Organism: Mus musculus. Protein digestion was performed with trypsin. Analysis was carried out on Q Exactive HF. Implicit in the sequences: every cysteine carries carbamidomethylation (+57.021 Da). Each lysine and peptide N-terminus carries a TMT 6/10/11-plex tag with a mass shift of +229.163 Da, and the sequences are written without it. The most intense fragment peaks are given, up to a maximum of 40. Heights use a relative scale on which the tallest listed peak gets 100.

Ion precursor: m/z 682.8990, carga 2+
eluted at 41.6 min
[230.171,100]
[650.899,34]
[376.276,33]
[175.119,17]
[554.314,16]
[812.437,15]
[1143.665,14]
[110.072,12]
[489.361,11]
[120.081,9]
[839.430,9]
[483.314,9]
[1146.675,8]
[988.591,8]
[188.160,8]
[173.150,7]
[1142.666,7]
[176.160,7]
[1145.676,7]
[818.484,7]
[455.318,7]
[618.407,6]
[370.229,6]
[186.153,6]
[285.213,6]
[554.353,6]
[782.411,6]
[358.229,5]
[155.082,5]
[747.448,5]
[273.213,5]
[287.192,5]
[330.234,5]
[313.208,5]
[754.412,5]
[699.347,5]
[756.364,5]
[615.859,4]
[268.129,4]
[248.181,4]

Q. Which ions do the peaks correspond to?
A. 376.276 -> y1 +K | 489.361 -> y2 +I | 618.407 -> y3 +E | 747.448 -> y4 +E | 818.484 -> y5 +A | 988.591 -> y7 +GL | 370.229 -> b2-CH4SO | 483.314 -> b3-CH4SO | 554.353 -> b4-CH4SO | 812.437 -> b6-CH4SO | 650.899 -> p-CH4SO 2+ | 230.171 -> whole tag

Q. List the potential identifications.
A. M(ox)GLAEEIK
Estimated confidence: 99%

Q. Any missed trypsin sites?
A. Missed sites: 0.